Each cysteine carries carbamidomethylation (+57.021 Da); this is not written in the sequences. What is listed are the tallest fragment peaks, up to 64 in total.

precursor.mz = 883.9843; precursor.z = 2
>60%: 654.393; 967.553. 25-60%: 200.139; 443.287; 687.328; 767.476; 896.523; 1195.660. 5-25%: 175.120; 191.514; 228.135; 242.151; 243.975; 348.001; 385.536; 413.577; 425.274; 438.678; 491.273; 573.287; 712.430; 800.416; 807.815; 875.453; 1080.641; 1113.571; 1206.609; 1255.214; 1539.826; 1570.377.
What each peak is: 175.120 (y(1)), 654.393 (y(6)), 767.476 (y(7)), 896.523 (y(8)), 967.553 (y(9)), 1080.641 (y(10)), 1195.660 (y(11)), 1539.826 (y(14)), 228.135 (b(2)), 687.328 (b(6)), 800.416 (b(7)), 1113.571 (b(10)), 200.139 (a(2))
Top hit: NITDKDIAEIPPLTAR
Reliability: 99%
Modifications: none | Precursor mass error: -1.9 ppm | Bond coverage: 8 of 15 | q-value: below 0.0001 | Protein: Outer membrane protein c (oprC, O66812) | Position in protein: 568-583 | Observed mass: 1765.954 Da | Order taken from the database: N1-I2, T3-K5, P11-A15

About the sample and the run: The analysed material came from Aquifex aeolicus. Recorded for this sample: strain: VF5; material: cells; medium: SME mineral medium with thiosulfate under H2/CO2; time: late exponential phase; extract: total protein extract (5% SDS), S-Trap digestion. Cleaved with trypsin. MS2 spectra: HCD, acquired on Q Exactive.